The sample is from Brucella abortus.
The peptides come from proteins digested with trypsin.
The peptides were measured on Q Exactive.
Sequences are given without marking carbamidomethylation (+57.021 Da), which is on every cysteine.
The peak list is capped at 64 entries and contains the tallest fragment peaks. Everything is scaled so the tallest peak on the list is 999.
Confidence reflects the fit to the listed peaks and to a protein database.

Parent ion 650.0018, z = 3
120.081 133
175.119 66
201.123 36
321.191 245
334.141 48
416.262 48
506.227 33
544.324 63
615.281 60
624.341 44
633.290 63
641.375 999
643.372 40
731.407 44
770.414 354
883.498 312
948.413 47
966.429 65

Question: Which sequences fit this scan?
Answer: LSEMTAFADVLEPQQIR
How sure: 99%

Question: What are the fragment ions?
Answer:
120.08	imm(F)
175.12	y(1)
201.12	b(2)
321.19	y(5)++
334.14	internal FAD
416.26	y(3)
544.32	y(4)
615.28	b(6)-H2O
624.34	y(5)-NH3
633.29	b(6)
641.38	y(5)
770.41	y(6)
883.50	y(7)
948.41	b(9)-H2O
966.43	b(9)